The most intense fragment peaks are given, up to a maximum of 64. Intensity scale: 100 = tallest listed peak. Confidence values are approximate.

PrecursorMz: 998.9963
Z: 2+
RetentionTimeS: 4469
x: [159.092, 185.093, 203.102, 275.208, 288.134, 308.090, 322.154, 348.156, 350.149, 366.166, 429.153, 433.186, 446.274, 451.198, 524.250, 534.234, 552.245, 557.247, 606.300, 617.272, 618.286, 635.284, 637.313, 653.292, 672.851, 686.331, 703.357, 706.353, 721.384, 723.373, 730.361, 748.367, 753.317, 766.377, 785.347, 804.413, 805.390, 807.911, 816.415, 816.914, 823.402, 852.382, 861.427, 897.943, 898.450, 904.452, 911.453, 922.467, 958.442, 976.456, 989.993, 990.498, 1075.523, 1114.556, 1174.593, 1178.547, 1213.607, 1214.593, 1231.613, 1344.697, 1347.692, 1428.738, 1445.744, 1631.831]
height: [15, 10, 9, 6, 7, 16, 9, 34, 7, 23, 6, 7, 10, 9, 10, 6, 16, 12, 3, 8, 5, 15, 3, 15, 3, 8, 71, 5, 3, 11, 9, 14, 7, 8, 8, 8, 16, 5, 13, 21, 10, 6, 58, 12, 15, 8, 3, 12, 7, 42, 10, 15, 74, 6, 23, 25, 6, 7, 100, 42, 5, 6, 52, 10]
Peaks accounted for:
| m/z | ion |
|---|---|
| 275.208 | y2 |
| 446.274 | y4 |
| 606.300 | y5 |
| 703.357 | y6 |
| 804.413 | y7 |
| 861.427 | y8 |
| 976.456 | y9 |
| 1075.523 | y10 |
| 1174.593 | y11 |
| 1231.613 | y12 |
| 1344.697 | y13 |
| 672.851 | y13 2+ |
| 1445.744 | y14 |
| 723.373 | y14 2+ |
| 1631.831 | y15 |
| 816.415 | y15 2+ |
| 897.943 | y16 2+ |
| 203.102 | b2 |
| 366.166 | b3 |
| 552.245 | b4 |
| 653.292 | b5 |
| 766.377 | b6 |
| 823.402 | b7 |
| 922.467 | b8 |
| 686.331 | y6-NH3 |
| 958.442 | y9-H2O |
| 1213.607 | y12-H2O |
| 1214.593 | y12-NH3 |
| 807.911 | y15-NH3 2+ |
| 185.093 | b2-H2O |
| 348.156 | b3-H2O |
| 534.234 | b4-H2O |
| 635.284 | b5-H2O |
| 748.367 | b6-H2O |
| 805.390 | b7-H2O |
| 904.452 | b8-H2O |
| 524.250 | a4 |
| 989.993 | prec-H2O 2+ |
| 288.134 | int(WT) |
| 322.154 | int(YW-CO) |
| 350.149 | int(YW) |
| 429.153 | int(PC[Carbamidomethyl]GN) |
| 433.186 | int(TYW-H2O) |
| 451.198 | int(TYW) |
| 557.247 | int(PC[Carbamidomethyl]GNK) |
| 159.092 | imm. W |
| 816.914 | y15 2+ isotope |
| 898.450 | y16 2+ isotope |
| 990.498 | prec-H2O 2+ isotope |
Best candidate: TTYWTLGVVDGTPC[Carbamidomethyl]GNKK
P(correct): 99%
PTMs: carbamidomethylation on C14
Cleavages seen: 14 of 17
Measured neutral mass: 1995.978 Da

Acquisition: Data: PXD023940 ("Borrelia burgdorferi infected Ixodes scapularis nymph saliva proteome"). Sample conditions: organism: Ixodes scapularis; material: saliva. Digested with trypsin. Acquired on Q Exactive.